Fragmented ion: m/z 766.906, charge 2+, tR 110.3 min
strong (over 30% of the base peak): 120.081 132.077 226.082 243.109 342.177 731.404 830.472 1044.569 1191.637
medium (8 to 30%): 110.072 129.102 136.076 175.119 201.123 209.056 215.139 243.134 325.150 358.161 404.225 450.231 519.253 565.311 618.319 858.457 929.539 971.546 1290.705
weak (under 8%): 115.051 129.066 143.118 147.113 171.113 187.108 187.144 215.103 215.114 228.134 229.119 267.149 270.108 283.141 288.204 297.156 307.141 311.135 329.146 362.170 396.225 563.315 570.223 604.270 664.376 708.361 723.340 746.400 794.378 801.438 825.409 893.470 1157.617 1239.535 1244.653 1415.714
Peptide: NQVFDVVLVDTAGR
Reliability: 0.99
Modifications: none | Monoisotopic mass: 1531.7995 Da | Explained intensity: 60% | Bonds covered: 10 of 13 | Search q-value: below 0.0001 | Source protein: SRP receptor subunit alpha (srpra, A0A8C4EMB8) | Protein positions: 529-542 | Order taken from the database: N1-Q2, T11-G13
Peaks accounted for: imm(F) 120.081 | AG internal 129.066 | y1 175.119 | DV-CO internal 187.108 | DV internal 215.103 | a2 215.114 | b2-NH3 226.082 | QV internal 228.134 | b2 243.109 | b3-NH3 325.150 | b3 342.177 | VFD internal 362.170 | y4 404.225 | y5 519.253 | b5 604.270 | y6 618.319 | y7 731.404 | y8 830.472 | y9 929.539 | y10 1044.569 | y11 1191.637 | y12 1290.705

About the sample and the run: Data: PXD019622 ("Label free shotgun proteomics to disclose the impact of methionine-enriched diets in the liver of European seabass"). Origin (species): Dicentrarchus labrax. The sample: material: liver; time: 85 days of feeding. Peptides were generated by digestion with trypsin. Spectra were acquired on Q Exactive.